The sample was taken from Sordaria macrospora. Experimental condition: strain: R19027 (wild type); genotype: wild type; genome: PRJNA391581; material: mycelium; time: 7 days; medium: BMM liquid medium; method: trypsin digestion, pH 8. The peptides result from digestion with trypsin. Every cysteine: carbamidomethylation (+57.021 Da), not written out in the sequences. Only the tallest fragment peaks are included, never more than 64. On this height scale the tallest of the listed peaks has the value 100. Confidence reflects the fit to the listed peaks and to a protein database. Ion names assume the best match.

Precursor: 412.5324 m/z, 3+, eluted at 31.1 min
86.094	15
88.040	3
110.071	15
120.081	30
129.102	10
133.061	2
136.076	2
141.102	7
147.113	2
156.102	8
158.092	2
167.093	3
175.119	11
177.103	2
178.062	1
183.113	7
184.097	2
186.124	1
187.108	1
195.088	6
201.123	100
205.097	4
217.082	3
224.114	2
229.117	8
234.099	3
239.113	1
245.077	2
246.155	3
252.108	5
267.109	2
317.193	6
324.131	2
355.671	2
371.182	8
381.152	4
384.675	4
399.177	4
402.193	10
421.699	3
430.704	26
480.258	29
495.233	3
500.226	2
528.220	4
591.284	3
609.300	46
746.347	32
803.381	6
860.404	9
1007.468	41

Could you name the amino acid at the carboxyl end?
Arginine, symbol R.

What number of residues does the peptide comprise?
Length: 11 residues.

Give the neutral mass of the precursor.
Mass (neutral) 1234.575 Da, computed as (m/z − 1.00728) × 3.

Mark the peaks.
88.040 [a1], 110.071 [imm H], 120.081 [imm F], 136.076 [imm Y], 158.092 [y1-NH3], 167.093 [int(GH-CO)], 175.119 [y1], 177.103 [int(FG-CO)], 195.088 [int(GH)], 201.123 [a2], 205.097 [int(FG)], 229.117 [b2], 239.113 [int(HE-CO)], 246.155 [y2], 252.108 [int(GGH)], 267.109 [int(HE)], 317.193 [y3], 324.131 [int(GHE)], 381.152 [int(GGHE)], 399.177 [int(FGGH)], 402.193 [y7²⁺], 421.699 [y8-H2O²⁺], 430.704 [y8²⁺], 480.258 [y4], 495.233 [y9-H2O²⁺], 591.284 [y5-H2O], 609.300 [y5], 803.381 [y7], 860.404 [y8], 1007.468 [y9]

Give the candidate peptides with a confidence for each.
DIFGGHEYAAR [99%]